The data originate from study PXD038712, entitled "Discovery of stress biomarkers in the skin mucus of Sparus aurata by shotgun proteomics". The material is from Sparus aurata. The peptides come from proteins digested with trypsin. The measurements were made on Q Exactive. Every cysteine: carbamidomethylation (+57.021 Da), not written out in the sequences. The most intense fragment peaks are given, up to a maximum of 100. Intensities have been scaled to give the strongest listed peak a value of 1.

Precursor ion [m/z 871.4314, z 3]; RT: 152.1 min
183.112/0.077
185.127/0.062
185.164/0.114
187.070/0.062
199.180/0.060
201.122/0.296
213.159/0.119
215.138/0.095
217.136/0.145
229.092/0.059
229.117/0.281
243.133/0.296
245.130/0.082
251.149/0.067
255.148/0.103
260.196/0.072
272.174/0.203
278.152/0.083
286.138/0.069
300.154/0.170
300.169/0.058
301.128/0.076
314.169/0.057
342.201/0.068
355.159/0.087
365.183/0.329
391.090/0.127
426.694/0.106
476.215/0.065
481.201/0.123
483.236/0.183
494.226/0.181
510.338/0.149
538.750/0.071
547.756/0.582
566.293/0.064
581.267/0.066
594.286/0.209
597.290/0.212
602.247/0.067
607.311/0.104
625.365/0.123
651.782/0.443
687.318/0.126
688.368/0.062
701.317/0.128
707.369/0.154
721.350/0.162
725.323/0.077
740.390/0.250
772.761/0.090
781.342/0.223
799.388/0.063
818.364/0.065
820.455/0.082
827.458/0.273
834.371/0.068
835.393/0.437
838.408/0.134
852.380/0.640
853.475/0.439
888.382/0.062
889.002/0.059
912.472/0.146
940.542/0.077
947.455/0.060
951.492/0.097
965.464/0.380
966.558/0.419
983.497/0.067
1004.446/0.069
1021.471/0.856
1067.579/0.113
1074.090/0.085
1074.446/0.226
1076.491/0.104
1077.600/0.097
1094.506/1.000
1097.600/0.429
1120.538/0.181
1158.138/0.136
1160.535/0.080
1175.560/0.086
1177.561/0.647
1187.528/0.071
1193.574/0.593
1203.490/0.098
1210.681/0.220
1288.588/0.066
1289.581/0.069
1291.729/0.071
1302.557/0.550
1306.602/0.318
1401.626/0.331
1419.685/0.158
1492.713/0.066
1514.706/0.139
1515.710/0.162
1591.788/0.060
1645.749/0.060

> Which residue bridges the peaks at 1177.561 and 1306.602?
Peak-to-peak difference 129.041; matches glutamate (E), residue mass 129.043.

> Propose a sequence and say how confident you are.
- TLGHGDAEALEVLEGVWNNLESMK: 90%

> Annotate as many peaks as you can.
185.127 internal AL
185.164 internal VL-CO
187.070 internal DA
213.159 internal VL
215.138 b(2)
229.092 internal NN
243.133 internal LE
278.152 y(2)
300.154 internal LEG
301.128 internal WN
314.169 internal EAL
342.201 internal LEV
365.183 y(3)
426.694 b(9)²⁺
476.215 y(4)-H2O
483.236 b(10)²⁺
494.226 y(4)
538.750 b(11)-H2O²⁺
547.756 b(11)²⁺
581.267 b(6)
597.290 b(12)²⁺
607.311 y(5)
721.350 y(6)
781.342 b(8)
818.364 y(7)-NH3
834.371 b(9)-H2O
835.393 y(7)
852.380 b(9)
947.455 b(10)-H2O
965.464 b(10)
1004.446 y(8)-NH3
1021.471 y(8)
1076.491 b(11)-H2O
1094.506 b(11)
1120.538 y(9)
1160.535 y(10)-NH3
1175.560 b(12)-H2O
1177.561 y(10)
1193.574 b(12)
1288.588 y(11)-H2O
1289.581 y(11)-NH3
1306.602 y(11)
1419.685 y(12)
1492.713 b(15)
1591.788 b(16)
Apparently also in the isolation window: VEGELRDICDDVLMLLDDHLIK [z=3] - b(2) 229.117, y(2) 260.196, b(3) 286.138, y(4) 510.338, y(5) 625.365, y(6) 740.390, b(7) 799.388, y(7) 853.475, b(8) 912.472, y(8) 966.558, y(9) 1097.600, b(10) 1187.528, y(10) 1210.681, b(11) 1302.557, b(12) 1401.626, b(13) 1514.706, b(14) 1645.749